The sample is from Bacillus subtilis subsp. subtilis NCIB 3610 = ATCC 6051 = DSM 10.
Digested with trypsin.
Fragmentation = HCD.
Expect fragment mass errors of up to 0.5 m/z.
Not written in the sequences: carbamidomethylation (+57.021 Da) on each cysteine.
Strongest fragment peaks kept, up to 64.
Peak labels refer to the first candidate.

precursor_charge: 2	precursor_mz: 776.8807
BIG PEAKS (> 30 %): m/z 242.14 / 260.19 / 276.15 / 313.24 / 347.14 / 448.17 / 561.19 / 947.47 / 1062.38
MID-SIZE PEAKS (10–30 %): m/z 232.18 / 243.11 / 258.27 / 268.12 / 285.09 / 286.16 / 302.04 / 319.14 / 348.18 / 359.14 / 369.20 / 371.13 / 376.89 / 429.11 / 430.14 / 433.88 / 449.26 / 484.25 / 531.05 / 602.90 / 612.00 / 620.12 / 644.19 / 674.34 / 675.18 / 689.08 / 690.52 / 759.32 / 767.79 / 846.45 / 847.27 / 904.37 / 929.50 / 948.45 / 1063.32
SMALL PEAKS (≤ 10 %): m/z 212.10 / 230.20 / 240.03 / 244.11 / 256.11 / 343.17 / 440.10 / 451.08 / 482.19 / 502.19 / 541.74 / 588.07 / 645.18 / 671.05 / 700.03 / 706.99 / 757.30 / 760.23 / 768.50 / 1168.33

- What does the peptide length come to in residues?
  Peptide length = 15 residues.

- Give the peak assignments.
  276.15 = y2 +EK, 347.14 = y3 +A, 448.17 = y4 +T, 561.19 = y5 +I, 674.34 = y6 +I, 846.45 = y8 +AT, 947.47 = y9 +T, 1062.38 = y10 +D, 260.19 = b3 +TAS, 929.50 = y9-H2O, 242.14 = b3-H2O, 313.24 = b4-H2O, 588.07 = b6-H2O, 767.79 = p-H2O++, 449.26 = y4 isotope, 675.18 = y6 isotope, 847.27 = y8 isotope, 948.45 = y9 isotope, 1063.32 = y10 isotope

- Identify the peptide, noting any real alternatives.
  TASACDTATIITAEK
Estimated confidence: high

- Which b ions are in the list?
  b3.